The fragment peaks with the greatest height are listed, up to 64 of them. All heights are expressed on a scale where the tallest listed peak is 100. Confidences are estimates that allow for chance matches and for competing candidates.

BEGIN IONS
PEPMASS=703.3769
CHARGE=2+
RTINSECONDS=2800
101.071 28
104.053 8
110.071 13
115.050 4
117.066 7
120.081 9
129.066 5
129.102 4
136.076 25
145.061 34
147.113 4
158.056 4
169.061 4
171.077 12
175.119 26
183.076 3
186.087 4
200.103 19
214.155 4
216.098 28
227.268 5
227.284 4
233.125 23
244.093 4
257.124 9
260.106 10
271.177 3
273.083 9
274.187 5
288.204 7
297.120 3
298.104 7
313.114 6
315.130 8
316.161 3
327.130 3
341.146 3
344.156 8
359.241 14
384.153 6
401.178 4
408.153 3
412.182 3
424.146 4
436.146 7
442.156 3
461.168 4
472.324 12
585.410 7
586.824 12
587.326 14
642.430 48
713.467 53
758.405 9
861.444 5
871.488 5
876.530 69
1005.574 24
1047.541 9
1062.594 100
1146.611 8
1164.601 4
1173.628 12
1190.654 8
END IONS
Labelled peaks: y1 +R = 175.119; y2 +I = 288.204; y3 +A = 359.241; y4 +L = 472.324; y5 +L = 585.410; y6 +G = 642.430; y7 +A = 713.467; y8 +Y = 876.530; y9 +E = 1005.574; y10 +G = 1062.594; y11 +Q = 1190.654; b2 +SG = 145.061; b3 +A = 216.098; b4 +Q = 344.156; b5 +G = 401.178; y2-17 = 271.177; y11-17 = 1173.628; y11-18^2 = 586.824; b4-17 = 327.130; b5-17 = 384.153; a2 = 117.066; a4 = 316.161; internal-GA = 129.066; internal-QG = 186.087; internal-AQ = 200.103; internal-GAQ = 257.124; internal-QGE-18 = 297.120; internal-QGE = 315.130; immonium Q = 101.071; immonium Y = 136.076; y11-18^2 iso1 = 587.326
Assignment: SGAQGEYAGLLAIR
Reliability: 99%
Intensity explained: 75%
Backbone bonds with an ion: 12 of 13
Observed mass: 1404.739 Da
Specificity: one end was not made by the enzyme
Residues whose order the peaks leave open: S1-G2

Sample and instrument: Proteolytic enzyme: trypsin. Fragmented by HCD.